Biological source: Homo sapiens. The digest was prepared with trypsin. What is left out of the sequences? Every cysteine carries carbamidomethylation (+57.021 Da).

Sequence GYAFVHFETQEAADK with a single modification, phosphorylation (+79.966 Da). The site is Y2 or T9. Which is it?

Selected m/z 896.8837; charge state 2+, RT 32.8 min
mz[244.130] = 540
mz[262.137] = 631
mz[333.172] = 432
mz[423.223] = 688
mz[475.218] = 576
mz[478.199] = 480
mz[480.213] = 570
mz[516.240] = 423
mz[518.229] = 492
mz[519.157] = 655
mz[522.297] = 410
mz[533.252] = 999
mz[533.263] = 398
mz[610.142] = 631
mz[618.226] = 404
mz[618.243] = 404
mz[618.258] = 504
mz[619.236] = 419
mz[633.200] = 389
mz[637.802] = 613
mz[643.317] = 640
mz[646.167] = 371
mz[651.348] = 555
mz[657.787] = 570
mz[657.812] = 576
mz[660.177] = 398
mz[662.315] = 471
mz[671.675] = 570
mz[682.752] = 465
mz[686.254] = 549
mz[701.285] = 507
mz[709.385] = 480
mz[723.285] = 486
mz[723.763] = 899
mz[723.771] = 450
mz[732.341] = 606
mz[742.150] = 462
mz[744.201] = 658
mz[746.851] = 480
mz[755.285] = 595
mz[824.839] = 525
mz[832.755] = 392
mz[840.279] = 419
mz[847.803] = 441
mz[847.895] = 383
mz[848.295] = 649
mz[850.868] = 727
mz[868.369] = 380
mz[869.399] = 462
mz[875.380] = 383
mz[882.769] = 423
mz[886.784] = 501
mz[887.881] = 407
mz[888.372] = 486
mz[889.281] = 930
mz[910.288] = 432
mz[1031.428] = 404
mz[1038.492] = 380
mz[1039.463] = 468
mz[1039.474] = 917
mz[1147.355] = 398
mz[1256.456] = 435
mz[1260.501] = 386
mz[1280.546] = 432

The site is Y2, and the peptide is written GY[+79.9663]AFVHFETQEAADK. Y2 fits b4 at 519.157, y11(2+) at 637.802 and b6 at 755.285; the alternative, T9, fails to.

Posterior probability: 99%
Ion assignments:
- y5, 533.252
- b4, 519.157
- y2, 262.137
- y11(2+), 637.802
- b6, 755.285
- y2-H2O, 244.130
- prec-NH3(2+), 888.372
- y13(2+), 746.851
- y3, 333.172
- prec-H2O(2+), 887.881
- b5, 618.226
- b10, 1260.501
- prec-H3PO4(2+), 847.895
- y14(2+), 868.369